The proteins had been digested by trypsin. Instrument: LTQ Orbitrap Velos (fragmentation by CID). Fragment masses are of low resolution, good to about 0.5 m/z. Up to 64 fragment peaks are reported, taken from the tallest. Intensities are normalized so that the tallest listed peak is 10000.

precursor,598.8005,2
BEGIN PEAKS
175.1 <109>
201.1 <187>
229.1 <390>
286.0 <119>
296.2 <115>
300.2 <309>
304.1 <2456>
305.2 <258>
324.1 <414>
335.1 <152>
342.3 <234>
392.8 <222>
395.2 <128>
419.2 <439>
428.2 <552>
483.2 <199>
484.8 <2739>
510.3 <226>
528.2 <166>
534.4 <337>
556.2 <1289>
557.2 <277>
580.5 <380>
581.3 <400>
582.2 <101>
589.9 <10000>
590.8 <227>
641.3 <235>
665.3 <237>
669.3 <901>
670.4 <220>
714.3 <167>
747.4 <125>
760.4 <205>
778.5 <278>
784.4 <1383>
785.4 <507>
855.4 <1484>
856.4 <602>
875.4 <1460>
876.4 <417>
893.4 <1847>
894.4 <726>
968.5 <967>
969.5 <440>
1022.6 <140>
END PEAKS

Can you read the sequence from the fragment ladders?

The precursor, m/z 598.8005 with charge state 2+, has neutral mass 1195.586 Da.

y series read C-terminus first; origin at water plus a proton (19.018):
y1 175.1: +156.1 = R
y2 304.1: +129.0 = E
y3 419.2: +115.1 = D
y4 556.2: +137.0 = H
y5 669.3: +113.1 = L/I
y6 784.4: +115.1 = D
y7 855.4: +71.0 = A
y8 968.5: +113.1 = L/I
From the last y ion to the whole peptide (MH+): 228.1 = a gap consistent with D + L/I, or E + V, or M + P, or N + N

b ladder, read from the N-terminal end, beginning with a proton (1.007):
b2 229.1: +228.1 = a gap consistent with D + L/I, or E + V, or M + P, or N + N
b3 342.3: +113.2 = L/I
b? 528.2: +185.9 = a gap consistent with W, or A + D, or E + G, or S + V
b? 641.3: +113.1 = L/I
b? 778.5: +137.2 = H
b? 893.4: +114.9 = D
Gap between the last b ion and the whole peptide (MH+, less water): 285.2 = a gap consistent with E + R, or V + W

The steps fix <gap 228.1>LADLHDER, where a mass stands for residues that they leave open. L stands for leucine or isoleucine, which have the same mass.

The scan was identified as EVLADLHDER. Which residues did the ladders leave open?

EV accounts for the 228.1 gap (calc. 228.111).
Peptide mass: 1195.583 Da (calculated).

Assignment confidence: very high
Assignments: 175.1: y1, 304.1: y2, 419.2: y3, 556.2: y4, 669.3: y5, 784.4: y6, 392.8: y6^2+, 855.4: y7, 428.2: y7^2+, 968.5: y8, 484.8: y8^2+, 534.4: y9^2+, 229.1: b2, 342.3: b3, 528.2: b5, 641.3: b6, 778.5: b7, 893.4: b8, 324.1: b3-H2O, 510.3: b5-H2O, 760.4: b7-H2O, 875.4: b8-H2O, 201.1: a2, 589.9: prec-H2O^2+, 557.2: y4 M+1, 670.4: y5 M+1, 785.4: y6 M+1, 856.4: y7 M+1, 894.4: b8 M+1, 969.5: y8 M+1